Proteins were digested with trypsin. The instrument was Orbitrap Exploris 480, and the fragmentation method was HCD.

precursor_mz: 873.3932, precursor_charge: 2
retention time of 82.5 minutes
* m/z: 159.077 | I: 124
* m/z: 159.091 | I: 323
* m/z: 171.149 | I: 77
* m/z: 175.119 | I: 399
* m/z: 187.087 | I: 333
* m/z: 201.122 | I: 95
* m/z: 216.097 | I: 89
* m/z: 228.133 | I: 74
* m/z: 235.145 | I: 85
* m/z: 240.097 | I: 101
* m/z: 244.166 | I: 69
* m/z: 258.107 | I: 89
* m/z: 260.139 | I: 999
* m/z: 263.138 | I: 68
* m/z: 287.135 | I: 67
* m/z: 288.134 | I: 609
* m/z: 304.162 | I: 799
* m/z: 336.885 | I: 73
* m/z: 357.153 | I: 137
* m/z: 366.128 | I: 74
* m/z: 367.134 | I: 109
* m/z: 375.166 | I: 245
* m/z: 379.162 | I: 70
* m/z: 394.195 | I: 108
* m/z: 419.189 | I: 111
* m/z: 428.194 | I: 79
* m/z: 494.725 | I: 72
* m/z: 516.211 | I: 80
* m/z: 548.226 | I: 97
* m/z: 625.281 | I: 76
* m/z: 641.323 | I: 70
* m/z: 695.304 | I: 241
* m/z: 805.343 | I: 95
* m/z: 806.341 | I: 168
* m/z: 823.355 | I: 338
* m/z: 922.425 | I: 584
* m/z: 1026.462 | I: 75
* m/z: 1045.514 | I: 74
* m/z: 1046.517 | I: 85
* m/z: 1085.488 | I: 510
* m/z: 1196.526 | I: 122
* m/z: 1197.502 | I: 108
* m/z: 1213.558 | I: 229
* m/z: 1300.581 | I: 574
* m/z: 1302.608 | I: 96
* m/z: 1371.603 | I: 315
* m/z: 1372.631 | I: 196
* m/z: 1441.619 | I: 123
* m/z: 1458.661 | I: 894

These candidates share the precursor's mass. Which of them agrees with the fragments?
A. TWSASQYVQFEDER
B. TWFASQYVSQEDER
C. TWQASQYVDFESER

TWSASQYVQFEDER, candidate A. Matches (b and y ions) = 14 for A, 6 for B and 4 for C.

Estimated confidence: high
Identified fragments: 159.077 -> SA internal, 159.091 -> imm W, 175.119 -> y1+, 216.097 -> SQ internal, 228.133 -> VQ internal, 235.145 -> YV-CO internal, 260.139 -> a2+, 263.138 -> YV internal, 287.135 -> y2-NH3+, 288.134 -> b2+, 304.162 -> y2+, 357.153 -> b3-H2O+, 375.166 -> b3+, 379.162 -> SQY internal, 419.189 -> y3+, 428.194 -> b4-H2O+, 548.226 -> y4+, 695.304 -> y5+, 805.343 -> y6-H2O+, 806.341 -> b7-H2O+, 823.355 -> y6+, 922.425 -> y7+, 1085.488 -> y8+, 1196.526 -> y9-NH3+, 1213.558 -> y9+, 1300.581 -> y10+, 1371.603 -> y11+, 1441.619 -> y12-NH3+, 1458.661 -> y12+